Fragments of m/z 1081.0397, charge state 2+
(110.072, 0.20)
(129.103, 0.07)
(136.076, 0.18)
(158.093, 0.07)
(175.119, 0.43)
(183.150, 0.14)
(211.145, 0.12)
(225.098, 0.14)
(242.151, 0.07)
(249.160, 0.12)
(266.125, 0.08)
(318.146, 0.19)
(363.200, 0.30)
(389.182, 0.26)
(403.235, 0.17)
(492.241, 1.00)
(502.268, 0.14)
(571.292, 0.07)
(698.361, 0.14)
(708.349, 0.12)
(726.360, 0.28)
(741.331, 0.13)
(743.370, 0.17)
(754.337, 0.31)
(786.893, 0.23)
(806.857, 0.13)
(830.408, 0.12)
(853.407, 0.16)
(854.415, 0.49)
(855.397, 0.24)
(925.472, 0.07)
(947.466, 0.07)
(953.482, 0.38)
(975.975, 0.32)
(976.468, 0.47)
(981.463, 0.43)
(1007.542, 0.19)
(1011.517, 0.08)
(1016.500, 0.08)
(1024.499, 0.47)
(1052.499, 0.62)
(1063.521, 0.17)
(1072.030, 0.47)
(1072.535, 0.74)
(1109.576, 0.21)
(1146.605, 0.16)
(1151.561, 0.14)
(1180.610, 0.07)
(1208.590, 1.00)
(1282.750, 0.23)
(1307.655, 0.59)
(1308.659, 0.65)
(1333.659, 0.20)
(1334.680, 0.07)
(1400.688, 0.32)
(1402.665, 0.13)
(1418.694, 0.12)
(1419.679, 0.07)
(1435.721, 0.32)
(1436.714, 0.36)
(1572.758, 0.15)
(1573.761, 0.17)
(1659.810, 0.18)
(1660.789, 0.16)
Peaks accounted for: [(1208.590, "y_12"), (492.241, "y_4"), (1072.535, "p-NH3++"), (1308.659, "b_14"), (1052.499, "y_10"), (1307.655, "y_13"), (854.415, "b_8"), (1072.030, "p-H2O++"), (976.468, "y_19++ iso1"), (1024.499, "y_20++"), (175.119, "y_1"), (981.463, "y_9"), (953.482, "b_9"), (1436.714, "y_14 iso1"), (975.975, "y_19++"), (1435.721, "y_14"), (754.337, "y_6"), (363.200, "y_3"), (726.360, "b_7"), (389.182, "int. PGYA"), (786.893, "y_15++"), (1109.576, "b_11"), (110.072, "Imm-H"), (318.146, "int. PGY"), (1659.810, "y_16"), (136.076, "Imm-Y"), (1573.761, "y_15 iso1"), (853.407, "y_7"), (1572.758, "y_15"), (1151.561, "y_11"), (698.361, "a_7"), (183.150, "a_2"), (225.098, "int. SH"), (502.268, "b_5"), (211.145, "b_2"), (1418.694, "y_14-NH3"), (830.408, "y_16++"), (708.349, "b_7-H2O"), (266.125, "int. HQ"), (1180.610, "b_12"), (571.292, "b_6-H2O"), (158.093, "y_1-NH3"), (947.466, "y_18++")]
Interpretation: LPGYASHQVGVAGAVFDESTR 99%
Intensity explained: 81%
From protein: Nucleoside diphosphate-linked moiety X motif 6 (NUDT6, P53370)
Location: 136-156
Organism: Homo sapiens
Measured neutral mass: 2160.065 Da
Order not fixed by the main ion series: Y4-A5, G13-A14, F16-D17, S19-T20

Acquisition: Sample organism: Homo sapiens. Sample conditions: method: Q Exactive, LC-MS/MS. Digested with trypsin. Fragmentation was done with HCD.